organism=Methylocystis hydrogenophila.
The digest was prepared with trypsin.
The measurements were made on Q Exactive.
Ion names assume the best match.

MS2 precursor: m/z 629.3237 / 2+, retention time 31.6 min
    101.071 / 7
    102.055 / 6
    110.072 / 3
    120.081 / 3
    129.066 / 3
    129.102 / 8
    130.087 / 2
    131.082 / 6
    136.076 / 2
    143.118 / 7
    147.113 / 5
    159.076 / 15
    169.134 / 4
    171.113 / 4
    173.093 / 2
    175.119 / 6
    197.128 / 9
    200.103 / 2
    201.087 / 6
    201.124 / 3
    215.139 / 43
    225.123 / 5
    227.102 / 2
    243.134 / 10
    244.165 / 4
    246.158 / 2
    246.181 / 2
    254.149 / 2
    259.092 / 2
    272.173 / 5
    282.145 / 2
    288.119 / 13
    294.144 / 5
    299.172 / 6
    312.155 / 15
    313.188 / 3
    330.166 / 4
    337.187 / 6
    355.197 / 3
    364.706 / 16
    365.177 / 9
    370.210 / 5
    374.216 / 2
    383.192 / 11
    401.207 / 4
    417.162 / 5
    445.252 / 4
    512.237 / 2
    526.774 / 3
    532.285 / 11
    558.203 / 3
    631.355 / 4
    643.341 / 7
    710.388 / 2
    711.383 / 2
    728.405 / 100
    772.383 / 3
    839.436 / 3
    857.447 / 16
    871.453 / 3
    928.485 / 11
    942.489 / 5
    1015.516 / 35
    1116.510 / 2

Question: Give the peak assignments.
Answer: 101.071: imm Q; 102.055: a1; 131.082: int(SA-CO); 159.076: int(SA); 169.134: int(PV-CO); 173.093: int(AE-CO); 175.119: y1; 197.128: int(PV); 200.103: int(AQ); 201.087: int(AE); 201.124: int(IS); 215.139: a2; 225.123: b2-H2O; 227.102: int(EP); 243.134: b2; 246.158: y2; 288.119: int(SAE); 312.155: b3-H2O; 330.166: b3; 355.197: int(PVSA); 364.706: y7++; 374.216: y3; 383.192: b4-H2O; 401.207: b4; 445.252: y4; 512.237: b5-H2O; 532.285: y5; 631.355: y6; 710.388: y7-H2O; 711.383: y7-NH3; 728.405: y7; 839.436: y8-H2O; 857.447: y8; 928.485: y9; 1015.516: y10

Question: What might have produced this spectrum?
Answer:
#1 EISAEPVSAQAR | secure

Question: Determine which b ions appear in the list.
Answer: b2, b3 and b4.

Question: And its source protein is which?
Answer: phosphoenolpyruvate--protein phosphotransferase (ptsP, A0ABX6EKM0, Methylocystis rosea), residues 17 to 28.

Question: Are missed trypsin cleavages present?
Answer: No missed cleavages.

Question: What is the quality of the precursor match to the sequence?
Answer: By calculation the m/z is 629.3253, which means an error of -2.6 ppm.